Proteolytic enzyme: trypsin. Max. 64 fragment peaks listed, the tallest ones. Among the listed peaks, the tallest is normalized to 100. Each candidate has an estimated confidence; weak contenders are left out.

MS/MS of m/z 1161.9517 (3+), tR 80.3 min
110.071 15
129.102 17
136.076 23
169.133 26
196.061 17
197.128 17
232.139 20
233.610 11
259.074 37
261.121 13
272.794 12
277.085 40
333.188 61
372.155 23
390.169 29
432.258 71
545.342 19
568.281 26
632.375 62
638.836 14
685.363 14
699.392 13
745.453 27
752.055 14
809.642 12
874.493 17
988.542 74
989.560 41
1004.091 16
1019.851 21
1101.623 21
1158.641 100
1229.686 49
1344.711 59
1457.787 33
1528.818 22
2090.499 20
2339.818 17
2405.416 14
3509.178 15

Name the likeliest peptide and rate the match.
EM[+15.9949]LPVVNKPLIQYGVEEALDAGLNEISIVTGR (99%)

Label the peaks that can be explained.
232.139: y2 | 333.188: y3 | 432.258: y4 | 545.342: y5 | 632.375: y6 | 745.453: y7 | 874.493: y8 | 988.542: y9 | 1101.623: y10 | 1158.641: y11 | 1229.686: y12 | 1344.711: y13 | 1457.787: y14 | 1528.818: y15 | 277.085: b2 | 390.169: b3 | 685.363: b6 | 259.074: b2-H2O | 372.155: b3-H2O | 568.281: b5-H2O | 169.133: int(PV-CO) | 197.128: int(PV) | 136.076: Y immonium

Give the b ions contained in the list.
b2, b3 and b6.

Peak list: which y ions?
y2, y3, y4, y5, y6, y7, y8, y9, y10, y11, y12, y13, y14 and y15.